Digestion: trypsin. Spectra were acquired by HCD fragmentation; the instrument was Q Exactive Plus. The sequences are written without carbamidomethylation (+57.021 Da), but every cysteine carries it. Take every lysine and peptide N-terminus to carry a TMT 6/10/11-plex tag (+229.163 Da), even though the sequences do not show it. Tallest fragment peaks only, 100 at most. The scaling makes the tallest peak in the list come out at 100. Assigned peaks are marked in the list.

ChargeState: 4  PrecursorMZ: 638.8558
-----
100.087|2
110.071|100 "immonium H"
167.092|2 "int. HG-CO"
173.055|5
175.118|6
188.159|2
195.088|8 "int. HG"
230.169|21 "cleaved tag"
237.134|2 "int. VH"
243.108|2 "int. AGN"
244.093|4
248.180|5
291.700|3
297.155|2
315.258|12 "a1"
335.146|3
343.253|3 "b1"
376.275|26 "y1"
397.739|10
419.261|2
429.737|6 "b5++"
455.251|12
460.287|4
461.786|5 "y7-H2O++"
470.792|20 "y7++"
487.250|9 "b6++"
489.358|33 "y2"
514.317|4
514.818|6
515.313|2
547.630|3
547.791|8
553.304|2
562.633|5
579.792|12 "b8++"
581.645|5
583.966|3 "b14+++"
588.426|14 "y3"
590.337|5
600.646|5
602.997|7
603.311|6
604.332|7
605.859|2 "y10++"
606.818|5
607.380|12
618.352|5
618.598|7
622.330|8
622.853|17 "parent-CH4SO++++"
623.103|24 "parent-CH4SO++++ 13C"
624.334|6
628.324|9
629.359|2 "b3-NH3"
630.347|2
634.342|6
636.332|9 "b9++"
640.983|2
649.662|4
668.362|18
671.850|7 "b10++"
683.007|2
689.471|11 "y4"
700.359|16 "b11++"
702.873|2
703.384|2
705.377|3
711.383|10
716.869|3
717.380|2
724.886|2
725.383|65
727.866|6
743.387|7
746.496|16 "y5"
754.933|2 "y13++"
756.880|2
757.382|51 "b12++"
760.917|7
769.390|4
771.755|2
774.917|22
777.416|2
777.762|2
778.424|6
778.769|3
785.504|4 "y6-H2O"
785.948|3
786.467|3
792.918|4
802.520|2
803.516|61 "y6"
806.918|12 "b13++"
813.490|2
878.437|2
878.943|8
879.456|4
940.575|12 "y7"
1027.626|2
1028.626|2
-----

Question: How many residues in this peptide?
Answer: 20 residues long.

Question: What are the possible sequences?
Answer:
1) IM(ox)RPDDANIAGNVHGGTVLK (prob. 0.99)

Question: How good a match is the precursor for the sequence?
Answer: The calculated m/z is 638.8559, so the error is -0.2 ppm.

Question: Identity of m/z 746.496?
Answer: The ion observed at m/z 746.496 is y5. It represents the last 5 residues (GTVLK), charge 1+.

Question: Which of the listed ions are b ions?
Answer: b1, b5, b6, b8, b9, b10, b11, b12, b13 and b14.

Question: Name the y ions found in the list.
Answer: y1, y2, y3, y4, y5, y6, y7, y10 and y13.